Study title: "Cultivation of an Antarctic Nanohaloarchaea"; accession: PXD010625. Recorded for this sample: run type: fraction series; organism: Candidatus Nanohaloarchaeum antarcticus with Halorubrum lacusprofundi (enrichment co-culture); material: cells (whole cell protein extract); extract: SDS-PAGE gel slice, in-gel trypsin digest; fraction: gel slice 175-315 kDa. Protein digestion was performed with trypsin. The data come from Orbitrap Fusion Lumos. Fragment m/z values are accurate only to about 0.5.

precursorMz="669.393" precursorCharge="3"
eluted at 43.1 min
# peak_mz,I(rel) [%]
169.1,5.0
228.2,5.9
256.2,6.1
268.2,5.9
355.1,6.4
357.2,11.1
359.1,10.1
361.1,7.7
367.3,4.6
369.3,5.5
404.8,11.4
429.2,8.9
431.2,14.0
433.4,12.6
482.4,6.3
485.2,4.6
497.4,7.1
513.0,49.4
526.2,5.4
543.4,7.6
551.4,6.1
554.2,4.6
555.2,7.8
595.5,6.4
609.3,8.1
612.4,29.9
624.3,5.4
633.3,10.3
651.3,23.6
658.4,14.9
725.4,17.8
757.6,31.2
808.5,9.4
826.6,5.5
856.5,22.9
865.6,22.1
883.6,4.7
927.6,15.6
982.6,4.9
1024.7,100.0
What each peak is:
| m/z | ion |
|---|---|
| 228.2 | a2 |
| 256.2 | b2 |
| 369.3 | b3 |
| 497.4 | b4 |
| 513.0 | y10++ |
| 543.4 | y5 |
| 612.4 | b5 |
| 658.4 | y6 |
| 725.4 | b6 |
| 757.6 | y7 |
| 808.5 | b7-H2O |
| 826.6 | b7 |
| 856.5 | y8 |
| 865.6 | b8-H2O |
| 883.6 | b8 |
| 927.6 | y9 |
| 982.6 | b9 |
| 1024.7 | y10 |
Top candidate: (+57.02)-VVLQDLTGVPAVVDLAALR
Match confidence: favoured